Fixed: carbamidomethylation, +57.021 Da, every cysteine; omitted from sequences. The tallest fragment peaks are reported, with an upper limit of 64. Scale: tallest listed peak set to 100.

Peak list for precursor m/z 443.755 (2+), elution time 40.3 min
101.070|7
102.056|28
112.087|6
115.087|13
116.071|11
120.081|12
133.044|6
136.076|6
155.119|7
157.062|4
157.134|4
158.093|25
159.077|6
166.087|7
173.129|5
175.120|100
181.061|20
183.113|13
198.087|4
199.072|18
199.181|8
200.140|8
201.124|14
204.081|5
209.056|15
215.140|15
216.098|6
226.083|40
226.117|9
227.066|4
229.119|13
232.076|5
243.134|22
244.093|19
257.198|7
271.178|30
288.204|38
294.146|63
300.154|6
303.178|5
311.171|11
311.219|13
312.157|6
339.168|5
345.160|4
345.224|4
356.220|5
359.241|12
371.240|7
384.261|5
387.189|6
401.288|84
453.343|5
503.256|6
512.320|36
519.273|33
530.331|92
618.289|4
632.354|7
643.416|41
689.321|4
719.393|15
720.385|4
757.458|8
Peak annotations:
102.056  a_1
112.087  immonium R-NH3
158.093  y_1-NH3
175.120  y_1
215.140  int IE-CO
216.098  a_2
226.083  b_2-H2O
227.066  b_2-NH3
243.134  int IE
244.093  b_2
271.178  y_2-NH3
288.204  y_2
339.168  b_3-H2O
356.220  int IEL
384.261  y_3-NH3
401.288  y_3
512.320  y_4-H2O
530.331  y_4
643.416  y_5
757.458  y_6
ID: ENIELLR (0.99)
Modifications: none; Calculated monoisotopic mass: 885.4920 Da; Intensity explained: 58%; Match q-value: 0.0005; From protein: OmpA-like domain-containing protein (HMPREF9195_02018, A0AA87NKH6); Measured neutral mass: 885.495 Da

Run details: Sample details: material: cell pellet. Proteins were digested with trypsin. Spectra from Q Exactive.